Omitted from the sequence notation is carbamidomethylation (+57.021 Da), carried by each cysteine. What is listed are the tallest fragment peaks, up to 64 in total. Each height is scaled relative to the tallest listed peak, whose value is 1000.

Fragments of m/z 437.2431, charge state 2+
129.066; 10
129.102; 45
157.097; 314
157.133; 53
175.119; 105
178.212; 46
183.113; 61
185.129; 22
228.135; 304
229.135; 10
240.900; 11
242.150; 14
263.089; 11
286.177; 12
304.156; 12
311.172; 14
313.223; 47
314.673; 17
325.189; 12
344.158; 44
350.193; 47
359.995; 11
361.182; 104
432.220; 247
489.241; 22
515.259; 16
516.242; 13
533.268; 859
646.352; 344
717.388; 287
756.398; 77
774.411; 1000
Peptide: VGALTAGER
Reliability: high, 99%
PTMs: none; Calculated mass: 872.4716 Da; Precursor error: +0.1 ppm; Share of listed intensity explained: 94%; Bond coverage: 7 of 8; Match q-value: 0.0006; From protein: carnitine O-palmitoyltransferase (LOC113498996, A0A7E5W3F8); Order not shown by the fragments: G7-E8
Labelled peaks: 129.066: int. GA, 129.102: a2, 157.097: b2, 157.133: int. AL-CO, 175.119: y1, 185.129: int. AL, 228.135: b3, 242.150: int. GAL, 286.177: int. ALT, 314.673: y6-H2O++, 344.158: y3-NH3, 350.193: y7-H2O++, 361.182: y3, 432.220: y4, 515.259: y5-H2O, 516.242: y5-NH3, 533.268: y5, 646.352: y6, 717.388: y7, 756.398: y8-H2O, 774.411: y8

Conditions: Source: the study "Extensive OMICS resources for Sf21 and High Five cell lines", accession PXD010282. Species listed for the study: Spodoptera frugiperda and Trichoplusia ni. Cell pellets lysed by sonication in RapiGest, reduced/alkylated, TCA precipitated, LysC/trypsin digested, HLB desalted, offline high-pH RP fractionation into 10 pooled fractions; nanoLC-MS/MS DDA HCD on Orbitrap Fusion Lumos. The sample: strain: High Five; material: cells; extract: tryptic peptides, high pH reversed-phase prefractionated; method: MaxQuant Andromeda peak list, HCD FTMS. Digestion of the proteins employed trypsin. Multiply charged fragments may be listed at their singly charged m/z, since the data were charge-deconvoluted.